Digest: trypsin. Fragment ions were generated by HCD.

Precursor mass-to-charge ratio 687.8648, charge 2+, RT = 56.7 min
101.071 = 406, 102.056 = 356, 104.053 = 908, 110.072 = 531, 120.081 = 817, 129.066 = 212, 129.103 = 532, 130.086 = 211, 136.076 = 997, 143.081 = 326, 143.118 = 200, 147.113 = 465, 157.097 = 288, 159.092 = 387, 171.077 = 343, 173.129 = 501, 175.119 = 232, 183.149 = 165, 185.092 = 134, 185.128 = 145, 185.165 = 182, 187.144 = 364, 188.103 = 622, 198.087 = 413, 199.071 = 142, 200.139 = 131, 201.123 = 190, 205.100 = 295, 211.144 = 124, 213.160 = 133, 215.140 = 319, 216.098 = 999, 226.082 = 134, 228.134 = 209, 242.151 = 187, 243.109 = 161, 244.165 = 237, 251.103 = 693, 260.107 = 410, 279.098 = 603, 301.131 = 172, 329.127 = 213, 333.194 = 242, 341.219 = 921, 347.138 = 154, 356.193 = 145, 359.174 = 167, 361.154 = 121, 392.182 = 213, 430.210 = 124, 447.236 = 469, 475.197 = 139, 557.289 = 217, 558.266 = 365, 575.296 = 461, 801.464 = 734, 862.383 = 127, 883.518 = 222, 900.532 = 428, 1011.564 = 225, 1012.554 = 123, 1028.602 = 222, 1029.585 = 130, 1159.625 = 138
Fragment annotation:
* 101.071 = imm Q
* 104.053 = imm M
* 129.103 = y(1)-H2O
* 130.086 = y(1)-NH3
* 147.113 = y(1)
* 159.092 = imm W
* 188.103 = a(2)
* 198.087 = b(2)-H2O
* 199.071 = b(2)-NH3
* 216.098 = b(2)
* 329.127 = b(3)-H2O
* 333.194 = y(2)
* 341.219 = int. QVL
* 347.138 = b(3)
* 356.193 = int. IQN
* 359.174 = int. MQV
* 361.154 = int. TMQ
* 430.210 = y(3)-NH3
* 447.236 = y(3)
* 475.197 = b(4)
* 558.266 = y(4)-NH3
* 575.296 = y(4)
* 801.464 = y(6)
* 900.532 = y(7)
* 1011.564 = y(8)-NH3
* 1159.625 = y(9)
Putative IDs:
#1 NTMQVLIQNWK | 99%
Modified residues: none; Monoisotopic mass: 1373.7126 Da; Mass error: +1.8 ppm; Bond coverage: 8 of 10; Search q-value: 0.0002; Order not shown by the fragments: N1-T2